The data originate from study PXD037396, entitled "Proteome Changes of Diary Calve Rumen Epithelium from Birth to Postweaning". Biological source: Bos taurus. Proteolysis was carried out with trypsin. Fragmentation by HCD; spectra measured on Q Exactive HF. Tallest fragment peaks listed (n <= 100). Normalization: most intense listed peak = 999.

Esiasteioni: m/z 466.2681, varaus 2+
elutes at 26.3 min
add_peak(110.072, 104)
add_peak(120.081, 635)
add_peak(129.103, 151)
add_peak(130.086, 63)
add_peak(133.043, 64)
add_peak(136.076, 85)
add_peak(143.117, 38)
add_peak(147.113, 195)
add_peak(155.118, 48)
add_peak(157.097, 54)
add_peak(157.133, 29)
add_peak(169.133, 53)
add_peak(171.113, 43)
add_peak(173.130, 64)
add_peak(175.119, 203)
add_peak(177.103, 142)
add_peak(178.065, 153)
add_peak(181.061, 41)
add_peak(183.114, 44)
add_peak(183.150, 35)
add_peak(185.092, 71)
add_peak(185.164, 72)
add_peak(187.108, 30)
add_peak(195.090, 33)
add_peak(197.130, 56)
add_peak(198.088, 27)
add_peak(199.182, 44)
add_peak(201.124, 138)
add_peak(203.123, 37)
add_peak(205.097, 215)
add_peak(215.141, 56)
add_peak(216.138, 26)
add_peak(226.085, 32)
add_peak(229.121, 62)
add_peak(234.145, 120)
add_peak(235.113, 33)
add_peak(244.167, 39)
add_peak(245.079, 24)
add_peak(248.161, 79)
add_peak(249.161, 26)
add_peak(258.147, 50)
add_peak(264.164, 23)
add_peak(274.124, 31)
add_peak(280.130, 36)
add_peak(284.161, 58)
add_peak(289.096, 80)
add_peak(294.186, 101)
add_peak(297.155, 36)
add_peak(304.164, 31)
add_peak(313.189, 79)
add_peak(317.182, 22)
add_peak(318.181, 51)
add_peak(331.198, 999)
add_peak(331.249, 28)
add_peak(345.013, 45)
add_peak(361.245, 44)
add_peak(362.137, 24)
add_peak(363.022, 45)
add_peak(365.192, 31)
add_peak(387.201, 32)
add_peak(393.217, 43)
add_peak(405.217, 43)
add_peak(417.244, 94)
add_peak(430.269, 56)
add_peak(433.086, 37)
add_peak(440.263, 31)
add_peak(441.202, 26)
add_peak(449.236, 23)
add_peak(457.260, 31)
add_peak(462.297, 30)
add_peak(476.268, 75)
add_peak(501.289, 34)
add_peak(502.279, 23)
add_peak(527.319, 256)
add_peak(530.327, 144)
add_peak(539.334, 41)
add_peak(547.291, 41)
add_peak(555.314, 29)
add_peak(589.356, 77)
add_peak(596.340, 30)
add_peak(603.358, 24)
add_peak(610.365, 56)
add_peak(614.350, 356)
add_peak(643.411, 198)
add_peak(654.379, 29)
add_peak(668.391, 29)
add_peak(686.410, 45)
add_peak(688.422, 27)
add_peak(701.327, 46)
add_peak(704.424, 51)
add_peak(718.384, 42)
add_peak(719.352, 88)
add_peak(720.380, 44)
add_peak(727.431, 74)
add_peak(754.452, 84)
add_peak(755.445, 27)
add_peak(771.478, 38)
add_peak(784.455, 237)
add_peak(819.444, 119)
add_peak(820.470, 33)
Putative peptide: FGISPVPSK - 0.99
Elemental formula: C44H70N10O12
Precursor mass error: +4.5 ppm
Cleavages seen: 8 of 8
Measured neutral mass: 930.522 Da
Stretches of unproven order: none
Marked peaks: 331.198 = y3, 120.081 = imm(F), 614.350 = y6, 527.319 = y5, 784.455 = y8, 205.097 = b2, 147.113 = y1, 129.103 = y1-H2O, 177.103 = a2, 201.124 = internal-IS, 234.145 = y2, 313.189 = y3-H2O, 727.431 = y7, 185.092 = internal-SP, 173.130 = internal-IS-CO, 130.086 = y1-NH3, 284.161 = internal-SPV, 430.269 = y4, 197.130 = internal-PV, 157.097 = internal-SP-CO, 169.133 = internal-PV-CO, 318.181 = b3, 258.147 = internal-GIS, 183.114 = internal-IS-H2O, 171.113 = internal-GI, 405.217 = b4, 143.117 = internal-GI-CO, 387.201 = b4-H2O, 457.260 = parent-H2O(2+), 596.340 = y6-H2O, 216.138 = y2-H2O, 264.164 = y5(2+)
Further peaks fit a co-eluting peptide: KVLC[+57.0215]LAVAVGHVK (3+), giving 440.263 = y4, 501.289 = b4, 539.334 = y5, 610.365 = y6